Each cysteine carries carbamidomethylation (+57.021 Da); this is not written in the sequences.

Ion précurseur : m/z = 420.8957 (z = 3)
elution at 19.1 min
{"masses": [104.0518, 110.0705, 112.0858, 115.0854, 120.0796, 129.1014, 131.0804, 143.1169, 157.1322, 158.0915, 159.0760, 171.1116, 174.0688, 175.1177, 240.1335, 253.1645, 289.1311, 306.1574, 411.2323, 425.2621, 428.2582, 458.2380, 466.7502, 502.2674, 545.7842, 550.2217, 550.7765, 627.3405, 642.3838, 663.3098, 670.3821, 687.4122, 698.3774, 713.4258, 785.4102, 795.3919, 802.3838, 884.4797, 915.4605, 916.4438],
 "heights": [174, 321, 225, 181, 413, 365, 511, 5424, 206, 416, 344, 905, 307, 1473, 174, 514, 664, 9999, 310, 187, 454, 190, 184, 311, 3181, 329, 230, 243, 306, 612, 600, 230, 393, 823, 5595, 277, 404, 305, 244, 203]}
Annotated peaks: y1 +R = 175.1177; y2 +M = 306.1574; y4 +ED = 550.2217; y5 +L = 663.3098; y7²⁺ +LR = 466.7502; y8²⁺ +A = 502.2674; y9²⁺ +S = 545.7842; b2 +AV = 171.1116; y1-NH3 = 158.0915; y2-NH3 = 289.1311; y6-NH3 = 802.3838; y7-NH3 = 915.4605; y7-NH3²⁺ = 458.2380; b3-H2O = 240.1335; a2 = 143.1169; internal SA-CO = 131.0804; internal SA = 159.0760; internal SALR = 428.2582; immonium M = 104.0518; immonium R-NH3 = 112.0858
Top hit: AVSALRLEDMR, probability 99%
Mods: none; Precursor error: -0.3 ppm; Share of listed intensity explained: 69%; Source protein: Ribulose bisphosphate carboxylase large chain (rbcL, Q9TK52); Position in protein: 133-143; Protein's organism: Phaeodactylum tricornutum; Precursor neutral mass: 1259.665 Da

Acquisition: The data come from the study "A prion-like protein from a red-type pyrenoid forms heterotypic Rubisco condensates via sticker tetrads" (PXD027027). Derived from Phaeodactylum tricornutum CCAP 1055/1. Sample conditions: strain: CCAP 1055/1; material: cells, soluble lysate fraction; extract: anti-Rubisco co-immunoprecipitation; treatment: DSP crosslinking. Proteins were proteolysed with trypsin. The mass spectrometer used was Q Exactive, with HCD as the fragmentation method.